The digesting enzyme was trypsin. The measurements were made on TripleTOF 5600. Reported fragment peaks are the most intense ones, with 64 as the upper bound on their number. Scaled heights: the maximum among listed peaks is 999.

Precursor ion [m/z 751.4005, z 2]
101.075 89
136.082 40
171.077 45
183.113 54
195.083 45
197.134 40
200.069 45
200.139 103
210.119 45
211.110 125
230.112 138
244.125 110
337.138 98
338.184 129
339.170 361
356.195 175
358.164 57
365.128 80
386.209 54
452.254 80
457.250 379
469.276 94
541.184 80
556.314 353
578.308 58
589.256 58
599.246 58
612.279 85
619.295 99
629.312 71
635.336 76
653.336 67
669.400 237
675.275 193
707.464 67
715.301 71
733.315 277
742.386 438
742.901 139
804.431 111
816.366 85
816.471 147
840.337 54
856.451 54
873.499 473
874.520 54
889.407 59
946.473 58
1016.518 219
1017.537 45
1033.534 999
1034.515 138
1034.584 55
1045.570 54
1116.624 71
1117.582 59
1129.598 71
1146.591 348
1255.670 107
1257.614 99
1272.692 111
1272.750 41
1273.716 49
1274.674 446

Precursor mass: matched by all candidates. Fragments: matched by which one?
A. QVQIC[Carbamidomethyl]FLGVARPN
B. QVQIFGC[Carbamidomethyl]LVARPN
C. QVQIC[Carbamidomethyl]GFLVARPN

C. Matches (b and y ions) = 14 for A, 13 for B and 16 for C.

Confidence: very strong
Ions assigned: {"230.11": "y2", "386.21": "y3", "457.25": "y4", "556.31": "y5", "669.40": "y6", "816.47": "y7", "873.50": "y8", "1033.53": "y9", "1146.59": "y10", "1274.67": "y11", "356.20": "b3", "469.28": "b4", "629.31": "b5", "946.47": "b8", "1045.57": "b9", "1272.69": "b11", "856.45": "y8-NH3", "1016.52": "y9-NH3", "1129.60": "y10-NH3", "211.11": "b2-NH3", "338.18": "b3-H2O", "339.17": "b3-NH3", "452.25": "b4-NH3", "612.28": "b5-NH3", "816.37": "b7-NH3", "1255.67": "b11-NH3", "200.14": "a2", "742.39": "parent-H2O 2+", "742.90": "parent-NH3 2+", "365.13": "internal C[Carbamidomethyl]GF"}